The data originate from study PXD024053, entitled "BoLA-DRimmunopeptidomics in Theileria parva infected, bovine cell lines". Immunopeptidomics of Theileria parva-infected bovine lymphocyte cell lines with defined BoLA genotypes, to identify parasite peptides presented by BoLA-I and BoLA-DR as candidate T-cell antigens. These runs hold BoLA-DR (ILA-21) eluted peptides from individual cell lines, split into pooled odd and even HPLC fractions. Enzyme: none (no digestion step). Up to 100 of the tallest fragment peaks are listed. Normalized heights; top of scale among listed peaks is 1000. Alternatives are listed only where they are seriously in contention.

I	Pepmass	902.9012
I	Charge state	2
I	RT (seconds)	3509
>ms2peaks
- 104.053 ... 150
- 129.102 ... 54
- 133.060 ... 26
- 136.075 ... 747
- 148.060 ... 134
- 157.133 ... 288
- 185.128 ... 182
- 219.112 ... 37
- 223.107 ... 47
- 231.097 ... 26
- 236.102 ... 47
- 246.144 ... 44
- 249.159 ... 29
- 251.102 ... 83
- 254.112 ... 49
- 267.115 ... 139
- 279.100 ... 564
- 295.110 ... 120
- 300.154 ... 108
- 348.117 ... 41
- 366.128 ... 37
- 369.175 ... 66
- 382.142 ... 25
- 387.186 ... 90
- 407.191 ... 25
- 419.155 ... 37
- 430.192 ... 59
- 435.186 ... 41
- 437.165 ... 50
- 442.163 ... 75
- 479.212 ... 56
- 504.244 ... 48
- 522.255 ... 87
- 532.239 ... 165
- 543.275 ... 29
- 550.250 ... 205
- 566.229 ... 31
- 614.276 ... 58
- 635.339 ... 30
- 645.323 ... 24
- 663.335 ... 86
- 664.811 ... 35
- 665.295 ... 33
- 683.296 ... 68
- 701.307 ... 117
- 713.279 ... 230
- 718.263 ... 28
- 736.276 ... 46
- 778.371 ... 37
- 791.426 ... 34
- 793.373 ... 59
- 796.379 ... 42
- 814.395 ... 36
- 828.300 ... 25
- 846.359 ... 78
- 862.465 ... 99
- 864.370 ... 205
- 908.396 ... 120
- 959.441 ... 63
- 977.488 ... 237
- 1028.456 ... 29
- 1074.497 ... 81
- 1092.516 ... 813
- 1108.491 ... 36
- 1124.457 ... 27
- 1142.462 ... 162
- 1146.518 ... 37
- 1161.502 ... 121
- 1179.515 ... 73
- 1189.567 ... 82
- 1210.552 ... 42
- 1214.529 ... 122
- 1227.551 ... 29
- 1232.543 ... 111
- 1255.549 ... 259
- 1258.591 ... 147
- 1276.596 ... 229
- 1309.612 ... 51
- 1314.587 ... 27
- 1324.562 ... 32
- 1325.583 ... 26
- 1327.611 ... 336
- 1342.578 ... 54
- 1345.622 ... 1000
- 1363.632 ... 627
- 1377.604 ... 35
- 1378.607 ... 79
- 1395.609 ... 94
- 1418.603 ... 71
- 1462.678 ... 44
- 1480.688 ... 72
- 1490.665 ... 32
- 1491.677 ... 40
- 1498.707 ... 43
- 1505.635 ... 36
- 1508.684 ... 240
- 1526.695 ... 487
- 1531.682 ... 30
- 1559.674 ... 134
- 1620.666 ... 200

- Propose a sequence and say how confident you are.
  AIDSYIKADDPSSYME
Confidence: very strong

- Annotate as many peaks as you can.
  104.053  immonium M
136.075  immonium Y
148.060  y1
157.133  a2
185.128  b2
223.107  SY-CO internal
251.102  SY internal
267.115  YM-CO internal
279.100  y2
295.110  YM internal
300.154  b3
348.117  DSY-H2O internal
366.128  DSY internal
369.175  b4-H2O
382.142  SYM internal
387.186  b4
430.192  KADD internal
435.186  PSSY internal
442.163  y3
479.212  IDSY internal
522.255  a5
532.239  b5-H2O
550.250  b5
566.229  PSSYM internal
635.339  a6
645.323  b6-H2O
663.335  b6
713.279  y6
791.426  b7
828.300  y7
862.465  b8
977.488  b9
1074.497  b10-H2O
1092.516  b10
1124.457  y10-H2O
1142.462  y10
1189.567  b11
1255.549  y11
1258.591  b12-H2O
1276.596  b12
1345.622  b13-H2O
1363.632  b13
1418.603  y12
1498.707  a14
1505.635  y13
1508.684  b14-H2O
1526.695  b14
1620.666  y14

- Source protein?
  Clathrin heavy chain 1 (CLTC, P49951), residues 1124 to 1139.